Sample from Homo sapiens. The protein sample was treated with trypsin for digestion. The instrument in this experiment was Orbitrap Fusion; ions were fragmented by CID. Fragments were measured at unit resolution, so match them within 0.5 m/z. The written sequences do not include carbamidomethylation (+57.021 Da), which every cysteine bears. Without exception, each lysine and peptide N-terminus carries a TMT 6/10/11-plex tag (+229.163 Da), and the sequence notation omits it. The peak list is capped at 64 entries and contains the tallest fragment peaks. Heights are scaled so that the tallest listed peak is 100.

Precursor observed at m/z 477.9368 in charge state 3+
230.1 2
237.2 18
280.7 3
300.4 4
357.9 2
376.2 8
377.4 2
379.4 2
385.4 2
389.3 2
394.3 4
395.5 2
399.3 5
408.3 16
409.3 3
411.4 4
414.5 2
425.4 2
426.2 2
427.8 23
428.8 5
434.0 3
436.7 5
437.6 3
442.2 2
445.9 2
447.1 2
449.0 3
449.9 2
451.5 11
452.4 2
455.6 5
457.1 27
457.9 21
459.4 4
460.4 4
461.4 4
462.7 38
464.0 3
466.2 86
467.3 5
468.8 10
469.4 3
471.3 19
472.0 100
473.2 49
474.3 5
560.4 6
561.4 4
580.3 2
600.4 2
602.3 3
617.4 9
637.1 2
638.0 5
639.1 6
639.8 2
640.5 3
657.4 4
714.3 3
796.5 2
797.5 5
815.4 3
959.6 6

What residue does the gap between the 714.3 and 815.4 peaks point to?
A difference of 101.1 is observed; it matches threonine (T), residue mass 101.0.

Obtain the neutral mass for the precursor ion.
(m/z − 1.00728) × 3 = 1430.789 Da.

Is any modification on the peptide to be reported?
None.

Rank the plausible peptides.
1. QAGGGGGTGSPK - 99%

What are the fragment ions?
237.2 is y2++, 376.2 is y1, 427.8 is b9-H2O++, 471.3 is b10-H2O++, 472.0 is parent-H2O+++, 560.4 is y3, 617.4 is y4, 657.4 is b6, 714.3 is b7, 815.4 is b8, 959.6 is b10

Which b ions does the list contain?
b6, b7, b8 and b10.

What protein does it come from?
Laminin subunit beta-3 (LAMB3, Q13751), residues 755 to 766.

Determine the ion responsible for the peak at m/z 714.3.
It is b7 at m/z 714.3: the first 7 residues (QAGGGGG), charge 1+.

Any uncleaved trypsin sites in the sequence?
No site was missed.